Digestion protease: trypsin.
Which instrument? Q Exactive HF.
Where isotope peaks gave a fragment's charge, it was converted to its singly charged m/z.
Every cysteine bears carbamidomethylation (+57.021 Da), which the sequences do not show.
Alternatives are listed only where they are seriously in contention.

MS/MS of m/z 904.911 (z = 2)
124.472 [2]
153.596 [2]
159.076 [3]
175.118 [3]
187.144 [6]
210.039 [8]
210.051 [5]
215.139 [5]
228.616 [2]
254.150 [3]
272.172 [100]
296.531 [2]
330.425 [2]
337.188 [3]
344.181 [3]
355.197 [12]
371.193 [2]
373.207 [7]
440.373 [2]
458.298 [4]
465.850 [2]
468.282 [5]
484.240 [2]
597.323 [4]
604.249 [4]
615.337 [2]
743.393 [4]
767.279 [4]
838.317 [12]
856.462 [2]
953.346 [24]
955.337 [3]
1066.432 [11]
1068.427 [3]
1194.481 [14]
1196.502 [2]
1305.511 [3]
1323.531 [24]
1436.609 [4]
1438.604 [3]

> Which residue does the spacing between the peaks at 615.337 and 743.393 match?
The gap equals 128.056 and corresponds to glutamine (Q), which has a residue mass of 128.059.

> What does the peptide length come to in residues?
16 residues.

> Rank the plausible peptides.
{"TGLTLEQIDAM[Dioxidation]GCDPR": "90%"}

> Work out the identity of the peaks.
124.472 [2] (?)
153.596 [2] (?)
159.076 [3] (b2)
175.118 [3] (y1)
187.144 [6] (internal LT-CO)
210.039 [8] (?)
210.051 [5] (?)
215.139 [5] (internal LT)
228.616 [2] (?)
254.150 [3] (b3-H2O)
272.172 [100] (y2)
296.531 [2] (?)
330.425 [2] (?)
337.188 [3] (?)
344.181 [3] (internal TLE)
355.197 [12] (b4-H2O)
371.193 [2] (internal LEQ)
373.207 [7] (b4)
440.373 [2] (?)
458.298 [4] (?)
465.850 [2] (?)
468.282 [5] (b5-H2O)
484.240 [2] (?)
597.323 [4] (b6-H2O)
604.249 [4] (y5)
615.337 [2] (b6)
743.393 [4] (b7)
767.279 [4] (y6)
838.317 [12] (y7)
856.462 [2] (?)
953.346 [24] (y8)
955.337 [3] (?)
1066.432 [11] (y9)
1068.427 [3] (?)
1194.481 [14] (y10)
1196.502 [2] (?)
1305.511 [3] (y11-H2O)
1323.531 [24] (y11)
1436.609 [4] (y12)
1438.604 [3] (?)

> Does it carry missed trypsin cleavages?
None.